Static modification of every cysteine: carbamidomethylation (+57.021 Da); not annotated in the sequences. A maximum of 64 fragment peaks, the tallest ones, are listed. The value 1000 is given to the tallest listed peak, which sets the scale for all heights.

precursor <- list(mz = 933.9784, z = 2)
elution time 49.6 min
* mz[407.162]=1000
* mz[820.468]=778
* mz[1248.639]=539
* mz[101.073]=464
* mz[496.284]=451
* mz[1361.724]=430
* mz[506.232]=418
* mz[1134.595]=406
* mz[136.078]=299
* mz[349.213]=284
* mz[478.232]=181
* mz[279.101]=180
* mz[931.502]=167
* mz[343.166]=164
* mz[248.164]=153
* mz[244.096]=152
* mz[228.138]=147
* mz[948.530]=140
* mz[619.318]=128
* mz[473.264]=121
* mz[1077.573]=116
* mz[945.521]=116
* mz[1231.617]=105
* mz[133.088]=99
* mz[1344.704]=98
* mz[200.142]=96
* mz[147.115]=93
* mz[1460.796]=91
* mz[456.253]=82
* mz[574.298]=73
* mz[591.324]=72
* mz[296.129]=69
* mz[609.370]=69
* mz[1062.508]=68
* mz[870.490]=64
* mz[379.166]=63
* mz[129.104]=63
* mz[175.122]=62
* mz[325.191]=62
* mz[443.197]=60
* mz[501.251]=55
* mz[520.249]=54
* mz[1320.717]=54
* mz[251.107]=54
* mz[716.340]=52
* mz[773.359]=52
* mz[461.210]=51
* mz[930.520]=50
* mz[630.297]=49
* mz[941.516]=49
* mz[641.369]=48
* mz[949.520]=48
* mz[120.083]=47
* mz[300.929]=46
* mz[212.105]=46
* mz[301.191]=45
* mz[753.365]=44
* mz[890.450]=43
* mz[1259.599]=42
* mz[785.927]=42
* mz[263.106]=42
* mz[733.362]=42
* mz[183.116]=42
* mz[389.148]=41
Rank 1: YDQVLNGEQPNIFTTK
How sure: very high, 99%
Monoisotopic mass: 1865.9159 Da; Explained intensity: 83%; Protein match: Gfo/Idh/MocA family oxidoreductase (BTBSAS_160018, A0A1D2KBP8); Neutral mass: 1865.942 Da; Order taken from the database: Y1-D2, P10-N11
What each peak is: 147.115 is y1, 248.164 is y2, 349.213 is y3, 496.284 is y4, 609.370 is y5, 820.468 is y7, 948.530 is y8, 1077.573 is y9, 1134.595 is y10, 1248.639 is y11, 1361.724 is y12, 1460.796 is y13, 279.101 is b2, 407.162 is b3, 506.232 is b4, 619.318 is b5, 733.362 is b6, 129.104 is y1-H2O, 930.520 is y8-H2O, 931.502 is y8-NH3, 1231.617 is y11-NH3, 1344.704 is y12-NH3, 785.927 is y14-H2O²⁺, 389.148 is b3-H2O, 716.340 is b6-NH3, 773.359 is b7-NH3, 251.107 is a2, 379.166 is a3, 591.324 is a5, 200.142 is internal QV-CO, 212.105 is internal PN, 228.138 is internal QV, 244.096 is internal DQ, 325.191 is internal PNI, 343.166 is internal DQV, 456.253 is internal DQVL, 101.073 is immonium Q, 120.083 is immonium F, 136.078 is immonium Y

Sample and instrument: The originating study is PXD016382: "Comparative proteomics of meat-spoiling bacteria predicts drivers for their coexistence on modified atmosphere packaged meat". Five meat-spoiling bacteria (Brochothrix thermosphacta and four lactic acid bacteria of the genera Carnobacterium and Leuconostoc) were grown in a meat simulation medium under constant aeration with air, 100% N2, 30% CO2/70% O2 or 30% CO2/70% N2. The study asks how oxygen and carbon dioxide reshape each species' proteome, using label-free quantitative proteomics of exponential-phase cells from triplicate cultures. Sample conditions: material: bacterial cells; medium: meat simulation medium; time: exponential growth phase. Digest: trypsin. The measurements used Q Exactive HF-X as the mass spectrometer and HCD for fragmentation.